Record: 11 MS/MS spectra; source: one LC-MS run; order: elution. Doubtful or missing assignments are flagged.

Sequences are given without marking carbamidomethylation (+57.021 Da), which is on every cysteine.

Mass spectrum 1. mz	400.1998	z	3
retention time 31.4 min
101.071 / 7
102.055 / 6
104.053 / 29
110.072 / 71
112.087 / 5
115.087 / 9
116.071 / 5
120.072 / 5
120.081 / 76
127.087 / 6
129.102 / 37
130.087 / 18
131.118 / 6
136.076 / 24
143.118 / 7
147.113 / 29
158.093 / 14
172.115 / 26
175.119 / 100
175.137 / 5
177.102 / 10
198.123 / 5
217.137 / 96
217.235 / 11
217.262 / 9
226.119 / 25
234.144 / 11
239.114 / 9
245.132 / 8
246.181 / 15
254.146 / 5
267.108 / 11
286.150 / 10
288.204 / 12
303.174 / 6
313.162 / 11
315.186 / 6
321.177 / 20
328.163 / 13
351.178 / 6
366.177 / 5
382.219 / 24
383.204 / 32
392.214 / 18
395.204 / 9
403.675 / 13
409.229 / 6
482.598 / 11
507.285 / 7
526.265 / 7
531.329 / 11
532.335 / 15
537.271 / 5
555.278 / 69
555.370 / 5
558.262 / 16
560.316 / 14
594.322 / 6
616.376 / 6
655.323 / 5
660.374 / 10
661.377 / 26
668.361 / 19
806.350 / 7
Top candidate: FPQAEHQDVK
Est. probability: 0.90
Bond coverage: 4 of 9 | Taxon: Homo sapiens | Neutral mass: 1197.578 Da
Fragment assignments: 147.113 y1 +K; 246.181 y2 +V; 526.265 y9 2+; 351.178 y9 3+; 245.132 b2 +FP; 129.102 y1-H2O; 130.087 y1-NH3; 217.137 a2; 101.071 immonium Q; 102.055 immonium E; 110.072 immonium H; 120.081 immonium F

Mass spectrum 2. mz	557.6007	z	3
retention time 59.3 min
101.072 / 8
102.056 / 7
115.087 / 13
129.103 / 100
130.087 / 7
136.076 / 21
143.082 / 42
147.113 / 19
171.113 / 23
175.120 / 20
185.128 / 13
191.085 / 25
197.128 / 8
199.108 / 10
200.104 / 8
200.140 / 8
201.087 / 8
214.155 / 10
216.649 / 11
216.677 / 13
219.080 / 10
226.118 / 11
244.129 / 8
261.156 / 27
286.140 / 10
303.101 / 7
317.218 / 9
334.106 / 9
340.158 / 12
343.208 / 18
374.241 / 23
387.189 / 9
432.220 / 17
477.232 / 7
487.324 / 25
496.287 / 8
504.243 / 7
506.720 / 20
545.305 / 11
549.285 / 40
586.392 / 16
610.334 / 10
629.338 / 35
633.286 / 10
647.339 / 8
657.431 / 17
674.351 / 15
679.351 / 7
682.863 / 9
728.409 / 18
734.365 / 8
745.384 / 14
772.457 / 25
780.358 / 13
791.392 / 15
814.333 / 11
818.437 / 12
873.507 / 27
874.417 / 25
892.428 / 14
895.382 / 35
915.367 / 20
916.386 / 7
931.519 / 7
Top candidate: YSNSEVVTGSGLDSQK
Est. probability: 0.90
Bond coverage: 5 of 15 | Taxon: Homo sapiens | Neutral mass: 1669.780 Da
Fragment assignments: 147.113 y1 +K; 477.232 y4 +DSQ; 647.339 y6 +GL; 734.365 y7 +S; 791.392 y8 +G; 129.103 y1-H2O; 130.087 y1-NH3; 101.072 immonium Q; 102.056 immonium E; 136.076 immonium Y
Another precursor seems to contribute: AAKPGANSTTDAVLLNK, 3+, precursor 557.64. Ions: 143.082 b2; 261.156 y2; 374.241 y3; 487.324 y4; 496.287 b6; 586.392 y5; 610.334 b7; 657.431 y6; 772.457 y7; 873.507 y8

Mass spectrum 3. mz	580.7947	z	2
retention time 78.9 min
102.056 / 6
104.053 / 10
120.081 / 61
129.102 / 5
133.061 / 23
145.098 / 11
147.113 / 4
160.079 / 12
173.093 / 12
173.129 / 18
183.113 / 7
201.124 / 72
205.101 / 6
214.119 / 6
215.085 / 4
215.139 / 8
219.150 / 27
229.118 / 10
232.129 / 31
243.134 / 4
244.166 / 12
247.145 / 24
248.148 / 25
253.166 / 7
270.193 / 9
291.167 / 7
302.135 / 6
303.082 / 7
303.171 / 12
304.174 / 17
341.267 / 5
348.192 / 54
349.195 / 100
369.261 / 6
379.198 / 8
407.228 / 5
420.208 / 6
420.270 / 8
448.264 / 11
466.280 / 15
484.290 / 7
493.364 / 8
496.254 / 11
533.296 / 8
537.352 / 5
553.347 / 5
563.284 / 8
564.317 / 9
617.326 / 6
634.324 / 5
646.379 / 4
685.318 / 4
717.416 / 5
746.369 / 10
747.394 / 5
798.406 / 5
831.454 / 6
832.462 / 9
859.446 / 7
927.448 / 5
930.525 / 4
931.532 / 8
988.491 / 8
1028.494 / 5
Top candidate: TAELEEALER
Est. probability: 0.90
Bond coverage: 4 of 9 | Taxon: Homo sapiens | Neutral mass: 1159.575 Da
Fragment assignments: 617.326 y5; 746.369 y6 +E; 859.446 y7 +L; 988.491 y8 +E; 173.093 b2 +TA; 302.135 b3 +E; 145.098 a2; 102.056 immonium E
Another precursor seems to contribute: MTELYDYPK, 2+, precursor 580.27. Ions: 147.113 y1; 244.166 y2; 407.228 y3; 685.318 y5; 798.406 y6; 927.448 y7; 1028.494 y8

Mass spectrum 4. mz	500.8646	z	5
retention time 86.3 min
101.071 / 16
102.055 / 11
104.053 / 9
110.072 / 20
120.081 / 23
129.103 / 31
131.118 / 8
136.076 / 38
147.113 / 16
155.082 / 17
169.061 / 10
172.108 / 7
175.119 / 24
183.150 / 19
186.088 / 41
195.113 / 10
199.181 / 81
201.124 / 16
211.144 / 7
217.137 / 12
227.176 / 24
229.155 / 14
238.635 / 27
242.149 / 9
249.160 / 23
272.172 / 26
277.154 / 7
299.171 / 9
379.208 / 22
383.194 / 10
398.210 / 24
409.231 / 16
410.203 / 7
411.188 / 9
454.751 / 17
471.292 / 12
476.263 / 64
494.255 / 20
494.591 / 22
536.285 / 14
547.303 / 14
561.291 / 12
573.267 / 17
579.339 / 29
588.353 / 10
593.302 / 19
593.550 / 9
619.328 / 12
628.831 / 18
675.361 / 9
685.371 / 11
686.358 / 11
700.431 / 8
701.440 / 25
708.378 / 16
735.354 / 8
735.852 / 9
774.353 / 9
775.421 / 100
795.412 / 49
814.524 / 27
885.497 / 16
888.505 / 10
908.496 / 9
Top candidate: LQQHNMPHTELGTKPLQAPGFR
Est. probability: 0.90
Bond coverage: 7 of 21 | Taxon: Homo sapiens | Neutral mass: 2499.287 Da
Fragment assignments: 175.119 y1 +R; 379.208 y3 +GF; 476.263 y4 +P; 238.635 y4 2+; 547.303 y5 +A; 675.361 y6 +Q; 885.497 y8 +PL; 242.149 b2 +LQ; 735.354 b13-H2O 2+; 735.852 b13-NH3 2+; 101.071 immonium Q; 102.055 immonium E; 104.053 immonium M; 110.072 immonium H; 120.081 immonium F
Another precursor seems to contribute: QADLYISEGLHPR, 3+, precursor 500.26. Ions: 272.172 y2; 409.231 y3; 579.339 y5; 708.378 y6; 795.412 y7; 908.496 y8

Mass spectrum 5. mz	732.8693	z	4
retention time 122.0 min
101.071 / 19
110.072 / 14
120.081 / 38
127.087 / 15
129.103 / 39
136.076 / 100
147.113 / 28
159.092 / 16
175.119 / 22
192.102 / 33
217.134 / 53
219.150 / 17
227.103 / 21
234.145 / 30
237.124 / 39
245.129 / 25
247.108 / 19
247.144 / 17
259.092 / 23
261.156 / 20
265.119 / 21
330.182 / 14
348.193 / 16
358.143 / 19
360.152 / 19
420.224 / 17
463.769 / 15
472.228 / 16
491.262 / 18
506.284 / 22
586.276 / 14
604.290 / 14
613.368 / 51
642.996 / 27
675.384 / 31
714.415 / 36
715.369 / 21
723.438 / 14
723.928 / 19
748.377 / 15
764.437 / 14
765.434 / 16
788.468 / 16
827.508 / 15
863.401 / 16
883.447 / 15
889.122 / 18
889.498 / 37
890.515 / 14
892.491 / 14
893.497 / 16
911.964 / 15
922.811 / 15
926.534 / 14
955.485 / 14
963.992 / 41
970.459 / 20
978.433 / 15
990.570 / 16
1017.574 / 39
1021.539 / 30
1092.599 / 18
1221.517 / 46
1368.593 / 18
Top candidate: YTLCSDNHGIKPPTPEQYLTPLQQK
Est. probability: 0.90
Bond coverage: 7 of 24 | Taxon: Homo sapiens | Neutral mass: 2927.448 Da
Fragment assignments: 147.113 y1 +K; 613.368 y5; 714.415 y6 +T; 827.508 y7 +L; 990.570 y8 +Y; 265.119 b2 +YT; 604.290 b16 3+; 129.103 y1-H2O; 247.108 b2-H2O; 237.124 a2; 101.071 immonium Q; 110.072 immonium H; 136.076 immonium Y

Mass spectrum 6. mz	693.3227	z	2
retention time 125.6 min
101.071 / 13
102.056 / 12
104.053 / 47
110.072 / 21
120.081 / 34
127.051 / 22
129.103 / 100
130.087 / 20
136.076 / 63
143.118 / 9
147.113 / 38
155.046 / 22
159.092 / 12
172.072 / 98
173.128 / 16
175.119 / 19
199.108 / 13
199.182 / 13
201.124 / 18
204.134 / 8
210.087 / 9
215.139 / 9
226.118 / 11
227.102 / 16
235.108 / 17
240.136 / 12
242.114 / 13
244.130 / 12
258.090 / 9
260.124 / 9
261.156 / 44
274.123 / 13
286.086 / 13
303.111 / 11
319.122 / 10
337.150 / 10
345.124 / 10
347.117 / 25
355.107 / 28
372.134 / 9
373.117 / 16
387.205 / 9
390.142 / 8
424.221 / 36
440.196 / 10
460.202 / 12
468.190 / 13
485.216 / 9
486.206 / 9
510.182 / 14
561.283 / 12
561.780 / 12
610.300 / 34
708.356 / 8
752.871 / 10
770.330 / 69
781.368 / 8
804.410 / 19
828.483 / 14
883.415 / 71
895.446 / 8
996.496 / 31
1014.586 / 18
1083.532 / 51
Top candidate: GNMSLICWYNK
Est. probability: 0.99
Bond coverage: 9 of 10 | Taxon: Homo sapiens | Neutral mass: 1384.631 Da
Fragment assignments: 147.113 y1 +K; 261.156 y2 +N; 424.221 y3 +Y; 610.300 y4 +W; 770.330 y5 +C; 883.415 y6 +I; 996.496 y7 +L; 1083.532 y8 +S; 172.072 b2 +GN; 303.111 b3 +M; 390.142 b4 +S; 129.103 y1-H2O; 130.087 y1-NH3; 244.130 y2-NH3; 155.046 b2-NH3; 286.086 b3-NH3; 372.134 b4-H2O; 373.117 b4-NH3; 485.216 b5-H2O; 486.206 b5-NH3; 173.128 internal-SL-CO; 201.124 internal-SL; 274.123 internal-IC; 319.122 internal-CW-CO; 347.117 internal-CW; 387.205 internal-LIC; 460.202 internal-ICW; 510.182 internal-CWY; 104.053 immonium M; 136.076 immonium Y; 159.092 immonium W

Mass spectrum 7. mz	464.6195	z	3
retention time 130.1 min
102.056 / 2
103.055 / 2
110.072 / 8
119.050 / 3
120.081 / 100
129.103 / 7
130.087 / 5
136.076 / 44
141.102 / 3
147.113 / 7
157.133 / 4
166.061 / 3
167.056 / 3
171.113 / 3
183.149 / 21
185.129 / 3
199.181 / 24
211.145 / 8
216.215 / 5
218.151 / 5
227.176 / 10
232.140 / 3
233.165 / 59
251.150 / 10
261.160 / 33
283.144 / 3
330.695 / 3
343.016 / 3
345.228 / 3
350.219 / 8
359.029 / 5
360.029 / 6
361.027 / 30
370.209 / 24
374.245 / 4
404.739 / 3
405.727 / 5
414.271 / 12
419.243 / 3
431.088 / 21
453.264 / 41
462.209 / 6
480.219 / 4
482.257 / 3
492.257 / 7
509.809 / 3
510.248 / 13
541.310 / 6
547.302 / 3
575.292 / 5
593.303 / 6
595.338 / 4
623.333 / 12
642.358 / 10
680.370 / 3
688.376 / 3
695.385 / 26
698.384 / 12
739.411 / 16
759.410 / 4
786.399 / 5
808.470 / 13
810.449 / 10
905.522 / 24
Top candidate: FLIIPLGSHPVAK
Est. probability: 0.99
Bond coverage: 8 of 12 | Taxon: Homo sapiens | Neutral mass: 1390.837 Da
Fragment assignments: 147.113 y1 +K; 218.151 y2 +A; 414.271 y4 +PV; 695.385 y7 +GSH; 808.470 y8 +L; 404.739 y8 2+; 905.522 y9 +P; 453.264 y9 2+; 509.809 y10 2+ +I; 261.160 b2 +FL; 374.245 b3 +I; 129.103 y1-H2O; 130.087 y1-NH3; 233.165 a2; 171.113 internal-LG; 183.149 internal-IP-CO; 199.181 internal-LI-CO; 211.145 internal-IP; 227.176 internal-LI; 492.257 internal-PLGSH; 110.072 immonium H; 120.081 immonium F
Another precursor seems to contribute: IHVCLYFIAPTGHSLK, 4+, precursor 464.75. Ions: 251.150 b2; 350.219 b3; 510.248 b4; 541.310 y5; 623.333 b5; 642.358 y6; 739.411 y7; 786.399 b6; 810.449 y8

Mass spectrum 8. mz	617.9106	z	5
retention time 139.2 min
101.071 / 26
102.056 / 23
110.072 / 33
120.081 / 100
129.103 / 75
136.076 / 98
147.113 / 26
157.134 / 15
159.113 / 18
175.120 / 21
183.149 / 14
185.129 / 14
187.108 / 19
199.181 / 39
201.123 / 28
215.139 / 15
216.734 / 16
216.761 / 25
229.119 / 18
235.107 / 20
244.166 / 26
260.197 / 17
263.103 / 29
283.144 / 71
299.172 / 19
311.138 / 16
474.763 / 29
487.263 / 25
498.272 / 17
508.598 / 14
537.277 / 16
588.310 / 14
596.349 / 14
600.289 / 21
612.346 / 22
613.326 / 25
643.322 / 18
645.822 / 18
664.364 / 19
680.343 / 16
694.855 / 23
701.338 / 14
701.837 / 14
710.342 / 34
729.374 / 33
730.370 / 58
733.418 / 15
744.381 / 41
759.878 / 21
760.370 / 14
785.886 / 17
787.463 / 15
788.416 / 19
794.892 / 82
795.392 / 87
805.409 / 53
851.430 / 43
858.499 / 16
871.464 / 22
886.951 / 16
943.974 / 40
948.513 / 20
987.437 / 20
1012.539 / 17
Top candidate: VSGDKNEEQVLNAIEAYTEHRPEITSR
Est. probability: 0.90
Bond coverage: 12 of 26 | Taxon: Homo sapiens | Neutral mass: 3084.517 Da
Fragment assignments: 175.120 y1 +R; 498.272 y8 2+; 613.326 y10 2+ +TE; 694.855 y11 2+ +Y; 730.370 y12 2+ +A; 794.892 y13 2+ +E; 851.430 y14 2+ +I; 886.951 y15 2+ +A; 943.974 y16 2+ +N; 187.108 b2 +VS; 987.437 b9; 795.392 b21 3+; 588.310 y5-NH3; 785.886 y13-H2O 2+; 159.113 a2; 299.172 internal-LNA; 101.071 immonium Q; 102.056 immonium E; 110.072 immonium H; 136.076 immonium Y

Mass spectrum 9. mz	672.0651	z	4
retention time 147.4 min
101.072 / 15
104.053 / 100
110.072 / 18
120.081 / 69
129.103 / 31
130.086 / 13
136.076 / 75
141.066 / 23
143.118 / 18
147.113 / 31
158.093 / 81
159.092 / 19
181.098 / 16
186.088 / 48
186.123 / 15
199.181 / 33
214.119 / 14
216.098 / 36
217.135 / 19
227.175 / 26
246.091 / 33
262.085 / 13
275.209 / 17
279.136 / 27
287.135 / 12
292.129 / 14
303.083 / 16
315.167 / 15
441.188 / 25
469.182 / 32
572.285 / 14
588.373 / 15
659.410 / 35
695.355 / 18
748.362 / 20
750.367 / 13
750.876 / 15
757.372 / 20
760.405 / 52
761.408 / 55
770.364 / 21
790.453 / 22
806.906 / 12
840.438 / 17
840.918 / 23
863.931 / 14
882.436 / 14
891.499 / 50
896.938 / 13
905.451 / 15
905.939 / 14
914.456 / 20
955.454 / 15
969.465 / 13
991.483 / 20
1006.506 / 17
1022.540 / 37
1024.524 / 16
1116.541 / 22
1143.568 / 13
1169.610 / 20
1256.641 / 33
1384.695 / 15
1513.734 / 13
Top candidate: GGMIQTCEQYQFVHHVMSLYEK
Est. probability: 0.90
Bond coverage: 7 of 21 | Taxon: Homo sapiens | Neutral mass: 2684.231 Da
Fragment assignments: 147.113 y1 +K; 1006.506 y8; 1143.568 y9 +H; 572.285 y9 2+; 695.355 y11 2+ +FV; 840.918 y13 2+ +YQ; 969.465 y15 2+ +EQ; 246.091 b3 +GGM; 129.103 y1-H2O; 130.086 y1-NH3; 750.876 y12-NH3 2+; 101.072 immonium Q; 104.053 immonium M; 110.072 immonium H; 120.081 immonium F; 136.076 immonium Y
Another precursor seems to contribute: NATNVEQSFMTMAAEIKK, 3+, precursor 671.67. Ions: 186.088 b2; 275.209 y2; 287.135 b3; 588.373 y5; 659.410 y6; 790.453 y7; 891.499 y8; 1022.540 y9; 1169.610 y10; 1256.641 y11; 1384.695 y12

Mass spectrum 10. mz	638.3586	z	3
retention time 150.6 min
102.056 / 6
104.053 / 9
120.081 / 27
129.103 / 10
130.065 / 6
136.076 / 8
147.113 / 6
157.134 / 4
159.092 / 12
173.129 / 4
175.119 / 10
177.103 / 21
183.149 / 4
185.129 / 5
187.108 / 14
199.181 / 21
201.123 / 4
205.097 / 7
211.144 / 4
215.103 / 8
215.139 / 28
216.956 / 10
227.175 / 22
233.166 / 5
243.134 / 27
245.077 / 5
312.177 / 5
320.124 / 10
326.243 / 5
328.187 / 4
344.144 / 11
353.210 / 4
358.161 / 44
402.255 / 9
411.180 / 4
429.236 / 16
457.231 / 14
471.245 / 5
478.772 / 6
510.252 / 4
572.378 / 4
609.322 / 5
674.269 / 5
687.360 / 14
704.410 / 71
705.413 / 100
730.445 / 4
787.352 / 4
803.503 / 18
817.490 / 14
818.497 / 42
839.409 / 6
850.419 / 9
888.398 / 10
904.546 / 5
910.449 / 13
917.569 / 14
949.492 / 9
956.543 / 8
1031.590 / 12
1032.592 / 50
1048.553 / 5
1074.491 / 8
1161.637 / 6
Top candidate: CLHVVTEAVTPLGIYLK
Est. probability: 0.90
Bond coverage: 8 of 16 | Taxon: Homo sapiens | Neutral mass: 1912.054 Da
Fragment assignments: 147.113 y1 +K; 803.503 y7; 402.255 y7 2+; 904.546 y8 +T; 411.180 b3 +CLH; 510.252 b4 +V; 609.322 b5 +V; 839.409 b7 +TE; 910.449 b8 +A; 129.103 y1-H2O; 102.056 immonium E; 136.076 immonium Y
Another precursor seems to contribute: LEDVLPLAFTR, 2+, precursor 637.37. Ions: 175.119 y1; 243.134 b2; 358.161 b3; 457.231 b4; 704.410 y6; 817.490 y7; 1031.590 y9

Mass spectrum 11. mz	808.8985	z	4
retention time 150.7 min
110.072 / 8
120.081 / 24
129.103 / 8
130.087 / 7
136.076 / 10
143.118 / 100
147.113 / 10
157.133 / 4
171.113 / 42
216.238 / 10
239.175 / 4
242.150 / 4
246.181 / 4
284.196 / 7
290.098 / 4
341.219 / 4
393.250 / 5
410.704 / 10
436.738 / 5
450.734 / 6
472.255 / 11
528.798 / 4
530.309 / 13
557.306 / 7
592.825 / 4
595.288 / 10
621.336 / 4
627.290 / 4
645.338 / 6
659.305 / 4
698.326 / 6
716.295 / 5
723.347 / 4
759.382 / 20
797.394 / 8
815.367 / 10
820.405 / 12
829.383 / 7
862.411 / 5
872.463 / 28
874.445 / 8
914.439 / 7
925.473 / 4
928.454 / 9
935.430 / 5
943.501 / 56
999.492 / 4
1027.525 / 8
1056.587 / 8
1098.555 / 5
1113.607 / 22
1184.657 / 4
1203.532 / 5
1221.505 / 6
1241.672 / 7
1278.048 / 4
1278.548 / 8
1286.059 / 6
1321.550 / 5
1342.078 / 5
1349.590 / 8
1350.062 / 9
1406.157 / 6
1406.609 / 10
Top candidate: KFLVFVANFDENDPKTFEGVDPQTTSMR
Est. probability: 0.60
Neutral mass: 3231.565 Da
Fragment assignments: 595.288 y5; 723.347 y6 +Q; 820.405 y7 +P; 410.704 y7 2+; 935.430 y8 +D; 1203.532 y11-NH3; 874.445 b15-NH3 2+; 120.081 immonium F

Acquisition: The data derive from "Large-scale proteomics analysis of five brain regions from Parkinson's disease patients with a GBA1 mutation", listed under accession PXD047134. Sample: Homo sapiens. Sample conditions: material: brain tissue; clinical group: idiopathic Parkinson's disease. Protease: trypsin. Run on Q Exactive HF, fragmented with HCD.